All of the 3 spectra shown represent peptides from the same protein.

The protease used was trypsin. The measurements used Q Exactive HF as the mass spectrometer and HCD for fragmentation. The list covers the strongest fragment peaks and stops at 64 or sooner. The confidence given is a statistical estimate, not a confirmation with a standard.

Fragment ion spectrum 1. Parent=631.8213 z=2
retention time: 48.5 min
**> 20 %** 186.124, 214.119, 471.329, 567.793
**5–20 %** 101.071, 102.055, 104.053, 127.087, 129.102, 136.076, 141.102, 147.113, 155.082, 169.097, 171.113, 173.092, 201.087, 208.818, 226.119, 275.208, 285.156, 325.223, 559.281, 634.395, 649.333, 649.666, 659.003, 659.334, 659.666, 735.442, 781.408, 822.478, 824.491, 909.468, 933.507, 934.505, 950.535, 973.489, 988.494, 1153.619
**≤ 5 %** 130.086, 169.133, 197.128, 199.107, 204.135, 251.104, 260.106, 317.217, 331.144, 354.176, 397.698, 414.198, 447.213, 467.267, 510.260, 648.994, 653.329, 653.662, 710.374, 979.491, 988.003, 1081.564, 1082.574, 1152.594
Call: GAPQQAYTELGK 99%
Peak labels: y1 = 147.113, y2 = 204.135, y3 = 317.217, y6 = 710.374, y7 = 781.408, y8 = 909.468, y10²⁺ = 567.793, b3 = 226.119, b4 = 354.176, y1-H2O = 129.102, y1-NH3 = 130.086, y2-H2O = 186.124, y9-H2O²⁺ = 510.260, y10-NH3²⁺ = 559.281, a2 = 101.071, imm. E = 102.055, imm. Y = 136.076

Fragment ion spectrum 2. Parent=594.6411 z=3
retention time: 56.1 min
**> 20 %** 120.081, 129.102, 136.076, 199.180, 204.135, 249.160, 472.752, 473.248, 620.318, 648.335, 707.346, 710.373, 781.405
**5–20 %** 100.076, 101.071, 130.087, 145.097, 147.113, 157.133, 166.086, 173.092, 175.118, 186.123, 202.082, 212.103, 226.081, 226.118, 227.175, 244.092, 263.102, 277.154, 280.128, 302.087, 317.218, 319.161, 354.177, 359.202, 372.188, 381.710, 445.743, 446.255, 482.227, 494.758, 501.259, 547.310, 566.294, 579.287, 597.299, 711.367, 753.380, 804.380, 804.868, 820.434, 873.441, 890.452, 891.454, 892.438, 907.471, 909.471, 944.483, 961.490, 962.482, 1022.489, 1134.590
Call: YLDKGAPQQAYTELGK 99%
Peak labels: y1 = 147.113, y2 = 204.135, y3 = 317.218, y4 = 446.255, y5 = 547.310, y6 = 710.373, y7 = 781.405, y8 = 909.471, y10 = 1134.590, y14²⁺ = 753.380, b2 = 277.154, b6 = 648.335, b8 = 873.441, b9²⁺ = 501.259, y1-H2O = 129.102, y1-NH3 = 130.087, y2-H2O = 186.123, y8-H2O = 891.454, y8-NH3 = 892.438, a2 = 249.160, internal PQ = 226.118, internal PQQ = 354.177, internal DKGA = 372.188, imm. Q = 101.071, imm. Y = 136.076

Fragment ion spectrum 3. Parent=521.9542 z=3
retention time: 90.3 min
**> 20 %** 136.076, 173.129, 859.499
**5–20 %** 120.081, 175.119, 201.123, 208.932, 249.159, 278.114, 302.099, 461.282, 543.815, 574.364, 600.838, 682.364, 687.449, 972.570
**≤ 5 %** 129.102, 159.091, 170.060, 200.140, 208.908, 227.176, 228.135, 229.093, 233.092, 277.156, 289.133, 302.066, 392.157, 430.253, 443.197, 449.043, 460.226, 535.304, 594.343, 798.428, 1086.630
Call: SLYNNLGDLLSAKR 99%
Peak labels: y1 = 175.119, y4 = 461.282, y5 = 574.364, y6 = 687.449, y8 = 859.499, y8²⁺ = 430.253, y9 = 972.570, y10 = 1086.630, y10²⁺ = 543.815, y11²⁺ = 600.838, y12²⁺ = 682.364, b2 = 201.123, y10-NH3²⁺ = 535.304, b4-H2O = 460.226, a2 = 173.129, internal AK = 200.140, internal LL = 227.176, internal NL = 228.135, internal NN = 229.093, internal LY-CO = 249.159, internal LY = 277.156, internal YN = 278.114, internal YNN = 392.157, imm. Y = 136.076

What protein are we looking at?
Lipoprotein (BSQ49_02450, A0A3Q8C8S1, Liquorilactobacillus hordei).

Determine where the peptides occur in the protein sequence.
YLDKGAPQQAYTELGK (54-69), GAPQQAYTELGK (58-69), SLYNNLGDLLSAKR (82-95).

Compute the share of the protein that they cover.
The coverage comes to 30 of 325 residues, or 9%.